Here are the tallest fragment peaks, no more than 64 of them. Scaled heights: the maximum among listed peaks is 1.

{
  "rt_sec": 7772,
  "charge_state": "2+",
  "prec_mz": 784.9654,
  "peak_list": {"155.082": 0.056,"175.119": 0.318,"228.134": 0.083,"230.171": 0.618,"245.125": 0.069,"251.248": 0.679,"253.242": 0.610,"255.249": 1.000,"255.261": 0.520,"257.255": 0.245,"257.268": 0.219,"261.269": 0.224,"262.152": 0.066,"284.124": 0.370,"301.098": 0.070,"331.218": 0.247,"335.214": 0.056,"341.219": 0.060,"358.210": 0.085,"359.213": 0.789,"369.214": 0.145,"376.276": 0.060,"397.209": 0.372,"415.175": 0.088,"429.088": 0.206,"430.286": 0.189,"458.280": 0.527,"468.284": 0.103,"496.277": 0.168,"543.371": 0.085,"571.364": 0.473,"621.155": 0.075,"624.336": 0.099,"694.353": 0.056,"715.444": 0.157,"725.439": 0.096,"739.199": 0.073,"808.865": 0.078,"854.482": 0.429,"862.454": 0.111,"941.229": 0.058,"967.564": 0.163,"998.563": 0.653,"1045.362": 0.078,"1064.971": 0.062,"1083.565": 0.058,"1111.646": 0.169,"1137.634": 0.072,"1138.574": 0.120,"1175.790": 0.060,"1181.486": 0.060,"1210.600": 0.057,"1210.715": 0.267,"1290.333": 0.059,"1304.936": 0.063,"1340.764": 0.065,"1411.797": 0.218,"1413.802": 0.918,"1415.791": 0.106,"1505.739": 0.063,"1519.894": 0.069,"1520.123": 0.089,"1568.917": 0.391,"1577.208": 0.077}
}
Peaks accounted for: b1 359.213 | y9 998.563 | tag ion 230.171 | b2 458.280 | b3 571.364 | b6 854.482 | precursor 1568.917 | internal LPGE 397.209 | internal PGE 284.124 | y1 175.119 | y11 1210.715 | a1 331.218 | a2 430.286 | y10 1111.646 | internal PGEIV 496.277 | b7 967.564 | y6 715.444 | internal PGEIVQ 624.336 | b5 725.439 | a3 543.371 | y3-NH3 358.210 | y2-NH3 245.125 | y2 262.152 | internal IVQ 341.219
First choice: (+229.16)-EVLPGEIVQLSR [confident, 99%]
Monoisotopic mass: 1567.9136 Da
Mass error: +1.7 ppm
Intensity explained: 49%
Cleavages seen: 8 of 11
Residues whose order the peaks leave open: P4-G5, V8-L10

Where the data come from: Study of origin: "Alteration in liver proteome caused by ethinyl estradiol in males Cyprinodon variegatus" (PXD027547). Source organism: Cyprinodon variegatus. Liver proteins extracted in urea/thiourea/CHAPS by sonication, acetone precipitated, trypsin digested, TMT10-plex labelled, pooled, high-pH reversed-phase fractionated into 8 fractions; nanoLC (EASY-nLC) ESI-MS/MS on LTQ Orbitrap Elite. Sample details: run type: fraction series; material: liver; sex: male; TMT mix: 5 ethinyl estradiol 100 ng/L pools and 5 solvent control (DMSO) pools; time: 7 days exposure. Peptides were produced with trypsin as the protease. Data were collected on LTQ Orbitrap Elite.